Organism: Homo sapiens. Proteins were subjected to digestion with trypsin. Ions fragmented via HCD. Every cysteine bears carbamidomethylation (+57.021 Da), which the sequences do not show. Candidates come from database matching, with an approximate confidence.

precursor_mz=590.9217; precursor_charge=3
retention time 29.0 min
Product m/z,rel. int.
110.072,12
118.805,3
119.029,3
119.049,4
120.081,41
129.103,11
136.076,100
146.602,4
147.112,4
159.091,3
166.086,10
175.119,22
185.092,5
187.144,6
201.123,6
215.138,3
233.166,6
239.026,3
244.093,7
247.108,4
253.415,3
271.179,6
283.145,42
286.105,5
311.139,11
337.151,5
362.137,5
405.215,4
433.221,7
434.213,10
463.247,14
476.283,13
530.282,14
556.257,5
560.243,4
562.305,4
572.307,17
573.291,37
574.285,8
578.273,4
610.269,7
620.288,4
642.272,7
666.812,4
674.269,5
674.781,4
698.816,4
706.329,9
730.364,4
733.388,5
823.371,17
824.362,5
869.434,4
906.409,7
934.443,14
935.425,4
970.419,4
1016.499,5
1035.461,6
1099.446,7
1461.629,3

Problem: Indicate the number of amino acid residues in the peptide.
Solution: 14 residues long.

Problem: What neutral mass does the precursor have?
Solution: First m/z − 1.00728, then × 3: 1769.743 Da.

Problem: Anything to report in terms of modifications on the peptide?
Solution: Yes, this peptide carries oxidation on M5 and oxidation on M7.

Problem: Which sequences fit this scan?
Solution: YFLTM(ox)EM(ox)GSTDCRK
Posterior probability: 99%

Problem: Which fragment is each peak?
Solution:
- imm F, 120.081
- y1-H2O, 129.103
- imm Y, 136.076
- y1, 147.112
- internal LT-CO, 187.144
- internal LT, 215.138
- a2, 283.145
- b2, 311.139
- y3, 463.247
- y4, 578.273
- y11-CH4SO++, 642.272
- y11++, 674.269
- y7, 823.371
- y8-CH4SO, 906.409
- y8, 970.419
- y9, 1099.446

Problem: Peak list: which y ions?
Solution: y1, y3, y4, y7, y8, y9 and y11.

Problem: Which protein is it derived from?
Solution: Cystatin-M (CST6, Q15828), residues 87 to 100.

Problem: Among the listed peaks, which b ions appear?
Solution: b2.

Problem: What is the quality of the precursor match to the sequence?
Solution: The theoretical value, m/z 590.9214, yields a relative error of +0.6 ppm.